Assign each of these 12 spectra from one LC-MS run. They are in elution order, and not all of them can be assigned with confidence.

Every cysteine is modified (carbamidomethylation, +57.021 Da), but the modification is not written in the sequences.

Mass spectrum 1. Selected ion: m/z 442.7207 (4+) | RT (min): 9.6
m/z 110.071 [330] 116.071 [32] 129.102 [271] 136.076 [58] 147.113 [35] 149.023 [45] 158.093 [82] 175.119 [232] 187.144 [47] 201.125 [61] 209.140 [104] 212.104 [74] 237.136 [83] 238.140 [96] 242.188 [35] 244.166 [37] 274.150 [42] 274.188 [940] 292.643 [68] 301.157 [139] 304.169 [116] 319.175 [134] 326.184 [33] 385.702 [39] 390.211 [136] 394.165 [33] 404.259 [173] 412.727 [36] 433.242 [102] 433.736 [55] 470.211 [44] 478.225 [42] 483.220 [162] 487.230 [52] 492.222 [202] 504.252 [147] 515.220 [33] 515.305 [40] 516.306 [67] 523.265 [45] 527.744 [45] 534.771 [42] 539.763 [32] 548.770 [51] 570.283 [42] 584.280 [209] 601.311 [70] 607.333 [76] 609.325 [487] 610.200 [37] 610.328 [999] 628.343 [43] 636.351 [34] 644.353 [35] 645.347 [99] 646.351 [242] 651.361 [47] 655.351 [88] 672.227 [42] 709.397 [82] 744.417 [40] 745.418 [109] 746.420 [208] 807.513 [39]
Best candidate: KNNIHCN[Deamidated]TIAPNAGSR 0.90
Protein's organism: Mus musculus
Order not shown by the fragments: K1-H5, C6-T8, G14-S15
Peak labels: imm(H) = 110.071, y1 = 175.119, b10(2+) = 584.280, b8(2+) = 492.222, b8-H2O(2+) = 483.220, y5 = 504.252, y6(2+) = 301.157, y4 = 390.211, y3 = 319.175, b5(2+) = 304.169, y1-NH3 = 158.093, b5 = 607.333, y6 = 601.311, y6-NH3(2+) = 292.643, y5-NH3 = 487.230, b9(2+) = 548.770, b9-H2O(2+) = 539.763

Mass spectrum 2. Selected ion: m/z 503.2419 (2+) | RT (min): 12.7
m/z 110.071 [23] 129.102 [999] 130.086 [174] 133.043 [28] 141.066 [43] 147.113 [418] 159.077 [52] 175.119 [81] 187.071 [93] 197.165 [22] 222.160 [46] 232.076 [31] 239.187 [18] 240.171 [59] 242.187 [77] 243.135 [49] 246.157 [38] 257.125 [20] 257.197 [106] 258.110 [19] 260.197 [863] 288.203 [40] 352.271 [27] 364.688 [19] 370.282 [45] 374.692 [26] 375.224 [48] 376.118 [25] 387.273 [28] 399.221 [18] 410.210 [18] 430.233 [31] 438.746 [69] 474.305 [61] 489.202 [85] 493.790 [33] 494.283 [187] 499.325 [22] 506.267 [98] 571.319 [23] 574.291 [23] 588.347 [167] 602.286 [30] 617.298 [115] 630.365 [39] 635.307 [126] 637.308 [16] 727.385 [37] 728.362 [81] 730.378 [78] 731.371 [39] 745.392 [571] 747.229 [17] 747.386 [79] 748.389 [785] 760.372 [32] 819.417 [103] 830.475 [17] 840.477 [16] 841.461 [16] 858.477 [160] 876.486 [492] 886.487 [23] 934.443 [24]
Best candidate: AN[Deamidated]ACNSVIR 0.98
Protein's organism: Mus musculus
Order not shown by the fragments: none
Peak labels: y5 = 588.347, y7 = 819.417, b2 = 187.071, y1 = 175.119, y4 = 474.305, a2 = 159.077, y2 = 288.203, y3 = 387.273, imm(C(cam)) = 133.043, y6(2+) = 374.692, y8 = 934.443, y5-NH3 = 571.319, b3 = 258.110, y7(2+) = 410.210

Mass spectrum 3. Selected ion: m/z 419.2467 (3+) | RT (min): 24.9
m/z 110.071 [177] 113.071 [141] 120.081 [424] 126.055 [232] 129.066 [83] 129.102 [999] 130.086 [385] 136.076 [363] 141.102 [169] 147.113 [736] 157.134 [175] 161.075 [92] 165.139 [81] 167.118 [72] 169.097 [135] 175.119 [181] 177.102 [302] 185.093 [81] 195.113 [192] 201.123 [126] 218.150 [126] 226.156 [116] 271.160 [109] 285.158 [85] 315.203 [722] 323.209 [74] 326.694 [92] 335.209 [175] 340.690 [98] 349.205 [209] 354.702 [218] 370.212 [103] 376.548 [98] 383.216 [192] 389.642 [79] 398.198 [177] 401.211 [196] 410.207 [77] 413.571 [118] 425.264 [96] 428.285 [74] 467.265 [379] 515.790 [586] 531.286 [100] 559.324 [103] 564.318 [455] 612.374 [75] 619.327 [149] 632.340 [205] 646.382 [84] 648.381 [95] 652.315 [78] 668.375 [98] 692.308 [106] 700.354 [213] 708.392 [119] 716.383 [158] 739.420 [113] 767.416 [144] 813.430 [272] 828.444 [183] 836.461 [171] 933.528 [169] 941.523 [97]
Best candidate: KPPPPT[Dehydrated]PMIPAK 0.90
Protein's organism: Mus musculus
Order not shown by the fragments: T6-P7
Peak labels: y1-H2O = 129.102, y1 = 147.113, y3 = 315.203, y10(2+) = 515.790, y11(2+) = 564.318, y1-NH3 = 130.086, y9(2+) = 467.265, b7(2+) = 349.205, internal PP = 195.113, b8 = 828.444, y8 = 836.461, internal PA-CO = 141.102, y9 = 933.528, internal PPT[Dehydrated]PMI = 619.327, internal PA = 169.097, y2-NH3 = 201.123, y2 = 218.150, p-NH3(3+) = 413.571, b2 = 226.156, y7 = 739.420, y5 = 559.324, y7(2+) = 370.212, y11(3+) = 376.548, b7-NH3(2+) = 340.690, b9 = 941.523, b3 = 323.209, y4 = 428.285, internal PP-CO = 167.118

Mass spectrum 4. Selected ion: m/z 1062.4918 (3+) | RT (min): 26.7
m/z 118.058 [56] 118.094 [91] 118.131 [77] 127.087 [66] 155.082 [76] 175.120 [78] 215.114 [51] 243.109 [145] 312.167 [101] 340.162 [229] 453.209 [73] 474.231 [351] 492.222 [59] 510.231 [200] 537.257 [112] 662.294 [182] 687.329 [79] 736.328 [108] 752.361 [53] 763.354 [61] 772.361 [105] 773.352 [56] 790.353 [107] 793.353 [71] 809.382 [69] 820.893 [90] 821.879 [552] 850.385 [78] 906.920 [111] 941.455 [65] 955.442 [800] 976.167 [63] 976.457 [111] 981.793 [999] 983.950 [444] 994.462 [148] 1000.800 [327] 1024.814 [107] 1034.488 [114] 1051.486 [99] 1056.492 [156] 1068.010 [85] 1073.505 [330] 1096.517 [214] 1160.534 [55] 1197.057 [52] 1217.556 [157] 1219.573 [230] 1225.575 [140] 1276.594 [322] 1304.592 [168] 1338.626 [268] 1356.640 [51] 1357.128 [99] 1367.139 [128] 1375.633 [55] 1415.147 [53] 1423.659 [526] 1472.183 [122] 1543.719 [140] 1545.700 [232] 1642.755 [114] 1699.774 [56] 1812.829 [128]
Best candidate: GGAGPP[Oxidation]GPEGGKGP[Oxidation]AGPP[Oxidation]GPP[Oxidation]GASGSP[Oxidation]GLQGMP[Oxidation]GER 0.45; else GGAGPP[Oxidation]GP[Oxidation]EGGKGPAGPP[Oxidation]GPP[Oxidation]GASGSP[Oxidation]GLQGMP[Oxidation]GER 0.30; else something else 0.25
Peak labels for the leading candidate: y20(2+) = 955.442, y17(2+) = 821.879, y31(2+) = 1423.659, y21(2+) = 983.950, y4 = 474.231, y10 = 1073.505, y33(3+) = 1000.800, b16 = 1276.594, y29(2+) = 1338.626, y16 = 1545.700, b15 = 1219.573, b5 = 340.162, b7 = 510.231, y6 = 662.294, y13 = 1304.592, y12 = 1217.556, p-H2O(3+) = 1056.492, b4 = 243.109, y27(2+) = 1225.575, b19 = 1543.719, y30(2+) = 1367.139, y19 = 1812.829, y32(2+) = 1472.183, y17 = 1642.755, y10(2+) = 537.257, y19(2+) = 906.920, b9 = 736.328, y7 = 790.353, b19(2+) = 772.361, a5 = 312.167, b20(2+) = 820.893, b17(2+) = 687.329, y1 = 175.120, internal GP = 155.082, b6 = 453.209, b10 = 793.353, internal GP-CO = 127.087, b19-H2O(2+) = 763.354, b7-H2O = 492.222, y18 = 1699.774, y16(2+) = 773.352, y14 = 1375.633, y11 = 1160.534, y31-NH3(2+) = 1415.147, y26(2+) = 1197.057, a4 = 215.114

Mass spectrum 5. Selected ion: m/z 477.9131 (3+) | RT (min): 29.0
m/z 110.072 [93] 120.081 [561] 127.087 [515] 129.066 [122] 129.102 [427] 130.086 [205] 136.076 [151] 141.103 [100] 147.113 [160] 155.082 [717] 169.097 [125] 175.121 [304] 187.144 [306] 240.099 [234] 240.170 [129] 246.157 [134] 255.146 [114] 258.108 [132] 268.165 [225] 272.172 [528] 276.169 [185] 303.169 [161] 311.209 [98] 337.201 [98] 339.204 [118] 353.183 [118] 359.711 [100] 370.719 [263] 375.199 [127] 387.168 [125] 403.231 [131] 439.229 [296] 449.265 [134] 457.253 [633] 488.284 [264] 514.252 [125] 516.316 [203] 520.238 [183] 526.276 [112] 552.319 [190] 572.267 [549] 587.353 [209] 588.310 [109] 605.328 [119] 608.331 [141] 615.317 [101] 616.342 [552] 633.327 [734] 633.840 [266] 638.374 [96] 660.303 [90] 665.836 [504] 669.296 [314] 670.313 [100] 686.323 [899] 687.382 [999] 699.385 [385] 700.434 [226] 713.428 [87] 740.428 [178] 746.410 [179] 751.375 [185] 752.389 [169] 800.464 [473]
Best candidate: FKEDLLNN[Deamidated]GQPR 0.95
Order not shown by the fragments: F1-K2, E3-D4, N7-N8, G9-Q10
Peak labels: y6 = 686.323, b5 = 633.327, y4 = 457.253, imm(F) = 120.081, b10-NH3(2+) = 572.267, y2 = 272.172, y6-NH3 = 669.296, y1 = 175.121, b2 = 276.169, b4 = 520.238, b6 = 746.410, a5 = 605.328, y2-NH3 = 255.146, b5-H2O = 615.317

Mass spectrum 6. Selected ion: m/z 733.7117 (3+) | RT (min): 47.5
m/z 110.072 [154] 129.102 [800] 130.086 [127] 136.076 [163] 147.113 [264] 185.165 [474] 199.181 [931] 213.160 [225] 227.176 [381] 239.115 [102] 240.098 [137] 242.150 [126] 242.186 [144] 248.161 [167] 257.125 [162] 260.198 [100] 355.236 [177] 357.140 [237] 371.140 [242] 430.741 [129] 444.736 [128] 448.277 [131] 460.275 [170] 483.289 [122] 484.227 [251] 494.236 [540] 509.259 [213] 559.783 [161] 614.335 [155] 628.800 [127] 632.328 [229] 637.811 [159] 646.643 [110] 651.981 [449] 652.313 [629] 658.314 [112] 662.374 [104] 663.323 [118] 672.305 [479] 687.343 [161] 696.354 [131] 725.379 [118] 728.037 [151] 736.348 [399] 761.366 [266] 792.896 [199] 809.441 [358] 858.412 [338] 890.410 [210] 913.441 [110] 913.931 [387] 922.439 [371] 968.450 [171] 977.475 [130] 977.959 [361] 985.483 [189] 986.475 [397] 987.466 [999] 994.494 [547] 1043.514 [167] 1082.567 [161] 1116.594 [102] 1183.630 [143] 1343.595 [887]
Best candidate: LLQQMLKPGSDPEEGDEALK with an M+1 precursor 0.99
Protein's organism: Mus musculus
Order not shown by the fragments: P8-D11, G15-D16, E17-A18
Peak labels: y9 = 987.466, a2 = 199.181, y13 = 1343.595, y1-H2O = 129.102, y9(2+) = 494.236, y13(2+) = 672.305, y14(2+) = 736.348, y18(2+) = 986.475, y17-NH3(2+) = 913.931, b2 = 227.176, y17(2+) = 922.439, y18-NH3(2+) = 977.959, y16(2+) = 858.412, y7 = 761.366, y1 = 147.113, internal PGSD = 357.140, y6 = 632.328, y8 = 890.410, y15(2+) = 792.896, b3 = 355.236, y4 = 460.275, internal QQ = 257.125, b5 = 614.335, y2-H2O = 242.186, y18-H2O(2+) = 977.475, y1-NH3 = 130.086, internal LQ = 242.150, b4 = 483.289, y17-H2O(2+) = 913.441, y2 = 260.198

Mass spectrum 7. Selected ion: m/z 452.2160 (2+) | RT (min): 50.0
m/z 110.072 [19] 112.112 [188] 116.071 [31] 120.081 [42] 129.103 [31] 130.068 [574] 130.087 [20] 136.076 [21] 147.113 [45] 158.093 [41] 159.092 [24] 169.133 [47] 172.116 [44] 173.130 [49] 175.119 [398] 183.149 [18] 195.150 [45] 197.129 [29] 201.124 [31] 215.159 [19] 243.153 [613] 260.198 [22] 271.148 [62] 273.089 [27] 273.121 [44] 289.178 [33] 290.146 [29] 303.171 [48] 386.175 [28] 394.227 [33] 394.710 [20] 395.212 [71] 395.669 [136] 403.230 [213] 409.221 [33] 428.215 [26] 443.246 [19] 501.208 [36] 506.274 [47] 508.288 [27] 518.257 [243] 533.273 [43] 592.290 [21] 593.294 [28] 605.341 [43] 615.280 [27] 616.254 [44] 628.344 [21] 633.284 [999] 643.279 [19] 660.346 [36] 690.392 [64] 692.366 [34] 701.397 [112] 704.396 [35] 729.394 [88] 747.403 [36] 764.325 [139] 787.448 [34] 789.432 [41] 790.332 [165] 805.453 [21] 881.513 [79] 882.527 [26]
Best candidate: [Delta:H(2)C(2)]-LMDDLDR 0.85; else something else 0.15
Protein's organism: Mus musculus
Order not shown by the fragments: none
Peak labels: y5 = 633.284, a2 = 243.153, y1 = 175.119, y4 = 518.257, y3 = 403.230, a1 = 112.112, y6 = 764.325, b2 = 271.148, y2-NH3 = 273.121, y5-NH3 = 616.254, y1-NH3 = 158.093, y2 = 290.146, b3 = 386.175, y5-H2O = 615.280

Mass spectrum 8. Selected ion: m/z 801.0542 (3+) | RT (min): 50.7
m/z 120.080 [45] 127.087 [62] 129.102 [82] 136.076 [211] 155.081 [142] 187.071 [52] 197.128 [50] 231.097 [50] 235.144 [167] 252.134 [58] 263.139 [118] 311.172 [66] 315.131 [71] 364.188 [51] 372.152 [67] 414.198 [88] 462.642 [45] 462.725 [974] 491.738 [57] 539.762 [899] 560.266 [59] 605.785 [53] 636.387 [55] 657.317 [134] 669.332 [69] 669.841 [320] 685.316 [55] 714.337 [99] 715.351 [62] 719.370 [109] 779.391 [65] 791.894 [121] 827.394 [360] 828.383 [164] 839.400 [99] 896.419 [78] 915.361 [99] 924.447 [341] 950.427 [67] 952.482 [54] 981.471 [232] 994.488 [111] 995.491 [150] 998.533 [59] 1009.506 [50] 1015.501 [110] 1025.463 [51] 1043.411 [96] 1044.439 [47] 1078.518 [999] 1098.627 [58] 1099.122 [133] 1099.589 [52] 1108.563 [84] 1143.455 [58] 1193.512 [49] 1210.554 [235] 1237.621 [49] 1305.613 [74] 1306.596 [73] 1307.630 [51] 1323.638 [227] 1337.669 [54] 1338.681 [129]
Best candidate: GEQGPPGPTGFQGLPGPP[Oxidation]GPP[Oxidation]GEGGK 0.40; else something else 0.60
Peak labels: y12 = 1078.518, y10(2+) = 462.725, y12(2+) = 539.762, y9 = 827.394, y10 = 924.447, b13 = 1210.554, y11 = 981.471, b14 = 1323.638, internal GP = 155.081, y7 = 657.317, y22(2+) = 1015.501, y8 = 714.337, y9(2+) = 414.198, y1-H2O = 129.102, b14-H2O = 1305.613, b14-NH3 = 1306.596, b3 = 315.131, b4 = 372.152, internal GP-CO = 127.087, y6 = 560.266, internal GPP = 252.134, b2 = 187.071, b11 = 1025.463, b13-NH3 = 1193.512, imm(F) = 120.080

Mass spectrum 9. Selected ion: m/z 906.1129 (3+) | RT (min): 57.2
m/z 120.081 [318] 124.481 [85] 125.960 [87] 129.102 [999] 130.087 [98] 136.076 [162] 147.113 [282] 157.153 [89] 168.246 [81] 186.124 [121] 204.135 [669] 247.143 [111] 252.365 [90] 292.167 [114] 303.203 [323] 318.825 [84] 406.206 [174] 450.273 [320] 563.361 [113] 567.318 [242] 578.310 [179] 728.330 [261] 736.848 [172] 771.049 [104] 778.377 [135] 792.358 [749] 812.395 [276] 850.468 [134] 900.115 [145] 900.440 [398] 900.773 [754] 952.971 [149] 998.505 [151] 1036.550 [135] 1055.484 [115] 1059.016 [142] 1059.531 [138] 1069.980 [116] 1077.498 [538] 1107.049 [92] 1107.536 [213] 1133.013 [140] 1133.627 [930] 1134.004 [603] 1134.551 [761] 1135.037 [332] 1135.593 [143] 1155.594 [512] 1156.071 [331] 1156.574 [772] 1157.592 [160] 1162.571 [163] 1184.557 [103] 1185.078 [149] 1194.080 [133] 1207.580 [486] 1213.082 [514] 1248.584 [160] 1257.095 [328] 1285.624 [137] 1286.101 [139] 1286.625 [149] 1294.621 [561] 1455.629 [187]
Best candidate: unassigned

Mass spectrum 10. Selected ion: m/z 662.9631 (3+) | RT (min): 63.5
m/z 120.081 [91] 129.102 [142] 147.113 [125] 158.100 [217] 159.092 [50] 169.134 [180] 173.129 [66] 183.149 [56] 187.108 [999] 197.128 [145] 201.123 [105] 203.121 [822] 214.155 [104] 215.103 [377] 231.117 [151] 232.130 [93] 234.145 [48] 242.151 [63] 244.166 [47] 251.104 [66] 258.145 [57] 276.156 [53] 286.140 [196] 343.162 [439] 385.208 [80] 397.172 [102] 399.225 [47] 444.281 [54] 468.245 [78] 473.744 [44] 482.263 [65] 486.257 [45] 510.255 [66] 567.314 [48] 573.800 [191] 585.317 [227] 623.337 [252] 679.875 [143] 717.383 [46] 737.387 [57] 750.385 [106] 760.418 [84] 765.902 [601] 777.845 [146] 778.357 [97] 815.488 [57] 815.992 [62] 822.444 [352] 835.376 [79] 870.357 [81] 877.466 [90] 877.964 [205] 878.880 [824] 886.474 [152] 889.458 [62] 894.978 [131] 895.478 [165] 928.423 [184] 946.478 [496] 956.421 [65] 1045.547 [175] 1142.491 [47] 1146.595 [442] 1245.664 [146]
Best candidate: MVSDINNAWGCLEQAEK with a sodium ion in place of a proton (+21.982 Da); the site is not settled 0.90
Protein's organism: Mus musculus
Peak labels: y15(2+) = 878.880, a2 = 203.121, internal DIN = 343.162, y16(2+) = 928.423, b2 = 231.117, y13(2+) = 777.845, y1-H2O = 129.102, y1 = 147.113, y15-NH3(2+) = 870.357, y14(2+) = 835.376, y8 = 956.421, y2-H2O = 258.145, y2 = 276.156, imm(W) = 159.092, y9 = 1142.491

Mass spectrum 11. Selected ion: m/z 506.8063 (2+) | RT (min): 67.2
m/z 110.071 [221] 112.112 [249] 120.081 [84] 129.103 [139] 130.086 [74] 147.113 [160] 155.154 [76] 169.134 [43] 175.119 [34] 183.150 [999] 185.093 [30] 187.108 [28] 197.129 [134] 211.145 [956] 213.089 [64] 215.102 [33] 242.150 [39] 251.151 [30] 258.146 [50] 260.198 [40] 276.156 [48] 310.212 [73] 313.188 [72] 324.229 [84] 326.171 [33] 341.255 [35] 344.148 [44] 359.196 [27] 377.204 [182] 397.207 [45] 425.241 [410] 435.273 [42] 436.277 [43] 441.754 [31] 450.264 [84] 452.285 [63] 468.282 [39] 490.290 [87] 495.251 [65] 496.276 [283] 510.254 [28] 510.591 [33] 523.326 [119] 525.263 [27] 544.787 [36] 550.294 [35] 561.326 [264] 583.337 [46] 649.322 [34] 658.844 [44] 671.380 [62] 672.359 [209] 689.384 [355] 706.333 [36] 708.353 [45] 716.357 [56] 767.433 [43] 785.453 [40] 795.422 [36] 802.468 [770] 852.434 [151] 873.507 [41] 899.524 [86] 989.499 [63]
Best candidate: [Delta:H(2)C(2)]-LALQALTEK 0.80; else something else 0.20
Peak labels: a2 = 183.150, b2 = 211.145, y7 = 802.468, y6 = 689.384, y5 = 561.326, a1 = 112.112, y6-NH3 = 672.359, y3 = 377.204, y1 = 147.113, y1-H2O = 129.103, b5 = 523.326, y4 = 490.290, b3 = 324.229, y1-NH3 = 130.086, internal ALQ = 313.188, b4 = 452.285, y6-H2O = 671.380, y2-H2O = 258.146, y2 = 276.156, y8 = 873.507, internal LQ = 242.150, y3-H2O = 359.196

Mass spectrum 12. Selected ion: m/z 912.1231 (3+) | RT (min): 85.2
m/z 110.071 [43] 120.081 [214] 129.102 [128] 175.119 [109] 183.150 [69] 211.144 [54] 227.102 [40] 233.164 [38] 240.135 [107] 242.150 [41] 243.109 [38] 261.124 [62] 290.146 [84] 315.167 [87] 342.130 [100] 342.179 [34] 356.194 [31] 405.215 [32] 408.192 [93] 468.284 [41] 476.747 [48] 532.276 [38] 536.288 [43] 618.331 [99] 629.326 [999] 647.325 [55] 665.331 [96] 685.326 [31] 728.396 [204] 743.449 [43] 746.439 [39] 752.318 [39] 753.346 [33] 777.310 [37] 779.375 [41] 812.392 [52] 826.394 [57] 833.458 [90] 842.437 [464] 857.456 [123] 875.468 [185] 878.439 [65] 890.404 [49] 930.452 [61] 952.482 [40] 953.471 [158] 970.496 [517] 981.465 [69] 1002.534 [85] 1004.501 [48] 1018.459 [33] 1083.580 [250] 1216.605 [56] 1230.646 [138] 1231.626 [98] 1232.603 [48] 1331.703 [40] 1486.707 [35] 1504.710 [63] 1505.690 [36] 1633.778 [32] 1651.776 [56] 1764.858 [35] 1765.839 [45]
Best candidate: EKPYFPIPEDCKFIQNVPLEDR 0.75; else something else 0.25
Peak labels: y5 = 629.326, y8 = 970.496, y7 = 842.437, y9 = 1083.580, imm(F) = 120.081, y6 = 728.396, b7 = 875.468, y8-NH3 = 953.471, y10 = 1230.646, b7-H2O = 857.456, y1 = 175.119, b2-H2O = 240.135, internal PED = 342.130, internal PYFPI = 618.331, b5 = 665.331, internal PYF = 408.192, y5(2+) = 315.167, y2 = 290.146, internal PI-CO = 183.150, b12 = 1504.710, internal PY = 261.124, y15(2+) = 930.452, b13(2+) = 826.394, b13 = 1651.776, b5-H2O = 647.325, internal PI = 211.144, y8-H2O(2+) = 476.747, internal KPYF = 536.288, internal IQ = 242.150, internal PE = 227.102, y8-H2O = 952.482, y4 = 532.276, internal QN = 243.109, b14 = 1764.858, b12-H2O = 1486.707, internal QNV = 342.179, internal IQN = 356.194

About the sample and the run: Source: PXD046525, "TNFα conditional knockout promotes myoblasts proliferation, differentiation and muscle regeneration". Material from Mus musculus was analysed. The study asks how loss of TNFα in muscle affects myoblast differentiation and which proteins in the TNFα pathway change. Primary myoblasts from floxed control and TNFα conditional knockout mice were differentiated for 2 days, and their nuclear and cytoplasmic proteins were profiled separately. Proteolysis was carried out with trypsin. Which instrument and fragmentation? Orbitrap Exploris 480 and HCD.